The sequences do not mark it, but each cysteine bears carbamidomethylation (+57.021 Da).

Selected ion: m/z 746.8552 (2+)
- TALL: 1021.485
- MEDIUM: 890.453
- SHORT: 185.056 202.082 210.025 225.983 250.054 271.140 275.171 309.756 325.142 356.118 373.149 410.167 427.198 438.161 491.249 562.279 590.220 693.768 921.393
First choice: SNNGVMNTLATDGAK, 0.99
Modified residues: none | Elemental formula: C59H101N19O24S | Intensity explained: 75% | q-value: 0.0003
Assigned peaks: 275.171 [y(3)]; 491.249 [y(5)]; 562.279 [y(6)]; 890.453 [y(9)]; 1021.485 [y(10)]; 202.082 [b(2)]; 373.149 [b(4)]; 185.056 [b(2)-NH3]; 356.118 [b(4)-NH3]; 271.140 [internal NGV]

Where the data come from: Enzyme used for proteolysis: trypsin. MS/MS acquired on Q Exactive.